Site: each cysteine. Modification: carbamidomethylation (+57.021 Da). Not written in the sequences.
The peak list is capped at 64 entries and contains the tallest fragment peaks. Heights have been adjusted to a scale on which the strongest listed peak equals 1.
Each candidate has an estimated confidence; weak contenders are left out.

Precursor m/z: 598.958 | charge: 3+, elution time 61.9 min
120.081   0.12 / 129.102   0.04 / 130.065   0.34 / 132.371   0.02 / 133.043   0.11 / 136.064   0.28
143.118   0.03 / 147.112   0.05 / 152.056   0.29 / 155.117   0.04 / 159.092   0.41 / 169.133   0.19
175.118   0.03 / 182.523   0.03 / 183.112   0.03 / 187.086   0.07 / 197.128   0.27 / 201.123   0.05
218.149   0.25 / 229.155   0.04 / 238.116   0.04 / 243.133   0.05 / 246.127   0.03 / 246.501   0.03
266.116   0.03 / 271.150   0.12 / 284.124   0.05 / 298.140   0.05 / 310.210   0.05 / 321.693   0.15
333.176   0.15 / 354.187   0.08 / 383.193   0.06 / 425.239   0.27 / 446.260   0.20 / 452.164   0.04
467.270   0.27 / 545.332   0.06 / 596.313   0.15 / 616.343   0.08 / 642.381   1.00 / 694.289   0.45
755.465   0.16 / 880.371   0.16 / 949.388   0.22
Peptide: RNT[Phospho]LEWCLPVIDAK
Match confidence: 0.99
Modifications: phosphorylation on T3
Monoisotopic mass: 1793.8536 Da
Bonds covered: 11 of 13
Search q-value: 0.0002
Protein: Coatomer subunit delta (ARCN1, P48444)
Position in protein: 435-448
Protein's organism: Homo sapiens
Stretches of unproven order: R1-N2, L4-E5
Peak annotations: 129.102 = y(1)-H2O, 133.043 = Imm-C(cam), 147.112 = y(1), 159.092 = Imm-W, 169.133 = PV-CO internal, 197.128 = PV internal, 201.123 = y(2)-NH3, 218.149 = y(2), 243.133 = LE internal, 271.150 = b(2), 310.210 = LPV internal, 321.693 = y(6)(2+), 333.176 = y(3), 354.187 = b(3)-H3PO4, 425.239 = PVID internal, 446.260 = y(4), 452.164 = b(3), 467.270 = b(4)-H3PO4, 545.332 = y(5), 596.313 = b(5)-H3PO4, 642.381 = y(6), 694.289 = b(5), 755.465 = y(7), 880.371 = b(6)

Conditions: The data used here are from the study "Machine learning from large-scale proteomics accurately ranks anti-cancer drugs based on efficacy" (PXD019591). Taxonomy: Homo sapiens. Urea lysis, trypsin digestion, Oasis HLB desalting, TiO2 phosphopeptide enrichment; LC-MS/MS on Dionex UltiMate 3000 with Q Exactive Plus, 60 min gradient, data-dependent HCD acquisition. Conditions of this sample: material: cancer cell line. Proteins were digested with trypsin. Instrument for these spectra: Q Exactive Plus.